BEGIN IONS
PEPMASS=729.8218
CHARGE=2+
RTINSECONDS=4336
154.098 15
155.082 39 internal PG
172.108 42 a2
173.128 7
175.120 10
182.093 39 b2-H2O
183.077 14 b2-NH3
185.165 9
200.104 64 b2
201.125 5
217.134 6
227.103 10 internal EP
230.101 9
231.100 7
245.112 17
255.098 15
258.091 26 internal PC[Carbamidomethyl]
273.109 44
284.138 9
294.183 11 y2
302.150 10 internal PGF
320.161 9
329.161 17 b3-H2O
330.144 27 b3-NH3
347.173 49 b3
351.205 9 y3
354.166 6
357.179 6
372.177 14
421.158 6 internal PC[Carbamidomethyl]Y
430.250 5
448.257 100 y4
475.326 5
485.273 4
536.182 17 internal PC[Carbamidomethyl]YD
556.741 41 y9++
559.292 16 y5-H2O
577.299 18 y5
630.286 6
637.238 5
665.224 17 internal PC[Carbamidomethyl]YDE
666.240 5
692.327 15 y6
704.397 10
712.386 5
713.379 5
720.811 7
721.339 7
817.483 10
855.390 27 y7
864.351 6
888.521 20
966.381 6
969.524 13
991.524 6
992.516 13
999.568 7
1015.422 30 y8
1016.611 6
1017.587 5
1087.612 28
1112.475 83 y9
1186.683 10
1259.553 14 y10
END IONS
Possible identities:
1. QAFPC[Carbamidomethyl]YDEPGFK, 0.99
Molecular formula: C67H91N15O20S
Monoisotopic mass: 1457.6286 Da
Matched intensity: 66%
Backbone bonds with an ion: 9 of 11

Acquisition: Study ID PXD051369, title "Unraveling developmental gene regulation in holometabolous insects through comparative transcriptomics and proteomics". Sample from Bombyx mori. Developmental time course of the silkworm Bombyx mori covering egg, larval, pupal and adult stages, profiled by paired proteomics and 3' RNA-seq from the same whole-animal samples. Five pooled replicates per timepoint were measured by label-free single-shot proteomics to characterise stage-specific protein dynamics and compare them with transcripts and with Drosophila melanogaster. Recorded for this sample: material: whole animal; time: pupa, day 3 post-pupation; stage: pupa. The peptides come from proteins digested with trypsin. MS2 spectra: HCD, acquired on Orbitrap Exploris 480.